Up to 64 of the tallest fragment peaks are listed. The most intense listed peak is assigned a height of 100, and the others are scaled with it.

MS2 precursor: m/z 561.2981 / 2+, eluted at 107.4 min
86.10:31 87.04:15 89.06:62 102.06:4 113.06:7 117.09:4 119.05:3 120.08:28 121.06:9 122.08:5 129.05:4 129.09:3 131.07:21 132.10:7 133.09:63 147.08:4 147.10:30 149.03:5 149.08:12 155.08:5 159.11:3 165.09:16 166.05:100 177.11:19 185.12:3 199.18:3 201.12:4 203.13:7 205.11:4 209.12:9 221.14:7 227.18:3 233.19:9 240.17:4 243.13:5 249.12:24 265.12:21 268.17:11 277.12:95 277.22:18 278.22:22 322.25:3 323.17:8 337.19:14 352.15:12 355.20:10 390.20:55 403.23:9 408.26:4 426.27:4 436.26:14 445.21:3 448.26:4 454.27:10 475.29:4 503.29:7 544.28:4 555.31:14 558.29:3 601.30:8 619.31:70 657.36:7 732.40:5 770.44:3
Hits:
* FEILPGLSVM[Oxidation] (0.99)
Formula: C52H84N10O15S; Calculated mass: 1120.5838 Da; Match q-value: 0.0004; Organism: Homo sapiens; Measured neutral mass: 1120.582 Da; Stretches of unproven order: F1-E2, P5-G6
Explained peaks:
ion	m/z
immonium L/I	86.10
immonium E	102.06
immonium F	120.08
PG internal	155.08
y1	166.05
IL-CO internal	199.18
y2-CH4SO	201.12
IL internal	227.18
EI internal	243.13
a2	249.12
y2	265.12
LPG internal	268.17
b2	277.12
y3	352.15
PGLS internal	355.20
b3	390.20
PGLSV internal	454.27
a4	475.29
b4	503.29
y6-CH4SO	555.31
y6-H2O	601.30
y6	619.31
b6	657.36
y7	732.40
b7	770.44

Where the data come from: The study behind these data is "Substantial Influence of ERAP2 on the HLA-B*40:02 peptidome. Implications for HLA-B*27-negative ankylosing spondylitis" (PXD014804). The sample was obtained from Homo sapiens. Sample conditions: strain: HMy2.C1R transfected with HLA-B*40:02; material: B lymphoblastoid cells; extract: HLA class I-bound peptides (W6/32 immunoaffinity, acid elution). A protease was not used on the sample before the peptides were measured. Spectra were acquired by HCD fragmentation; the instrument was Q Exactive.